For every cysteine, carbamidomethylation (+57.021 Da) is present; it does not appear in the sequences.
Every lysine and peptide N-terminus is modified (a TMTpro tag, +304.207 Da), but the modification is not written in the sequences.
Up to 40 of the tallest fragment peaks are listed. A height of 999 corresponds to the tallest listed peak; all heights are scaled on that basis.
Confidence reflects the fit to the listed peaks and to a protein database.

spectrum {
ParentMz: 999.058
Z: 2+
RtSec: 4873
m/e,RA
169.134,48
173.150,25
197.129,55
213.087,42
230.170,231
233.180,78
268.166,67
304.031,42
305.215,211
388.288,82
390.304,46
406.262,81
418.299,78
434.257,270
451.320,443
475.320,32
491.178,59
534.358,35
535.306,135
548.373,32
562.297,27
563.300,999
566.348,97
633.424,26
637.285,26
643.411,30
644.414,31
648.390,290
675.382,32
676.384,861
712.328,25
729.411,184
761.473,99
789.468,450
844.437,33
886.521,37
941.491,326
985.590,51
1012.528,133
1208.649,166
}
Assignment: EEIIPVAPDYDK
P(correct): 99%
Other possibilities: nothing close
PTMs: only the fixed ones
Elemental formula: C79[13C]14H147N15[15N]4O28
Intensity explained: 85%
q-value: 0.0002
From protein: Medium-chain specific acyl-CoA dehydrogenase, mitochondrial (Acadm, P08503)
Organism: Rattus norvegicus
Observed mass: 1996.101 Da
Identified fragments:
ion	m/z
int. PV-28	169.134
int. PV	197.129
int. PD	213.087
int. PVA	268.166
tag ion	305.215
a_1	406.262
b_1	434.257
y_1	451.320
int. PDYD	491.178
a_2	535.306
b_2	563.300
y_2	566.348
a_3	648.390
b_3	676.384
y_3	729.411
a_4	761.473
b_4	789.468
y_4	844.437
b_5	886.521
y_5	941.491
b_6	985.590
y_6	1012.528
y_8	1208.649

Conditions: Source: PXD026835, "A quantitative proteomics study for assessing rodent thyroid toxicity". Material from Rattus norvegicus was analysed. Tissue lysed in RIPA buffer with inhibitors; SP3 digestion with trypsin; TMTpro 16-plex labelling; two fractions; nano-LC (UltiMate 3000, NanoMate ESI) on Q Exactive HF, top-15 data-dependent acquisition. Recorded for this sample: strain: Wistar (RjHan:WI), male; material: liver; fraction: 1. The proteins had been digested by trypsin. The mass spectrometer used was Q Exactive HF, with HCD as the fragmentation method.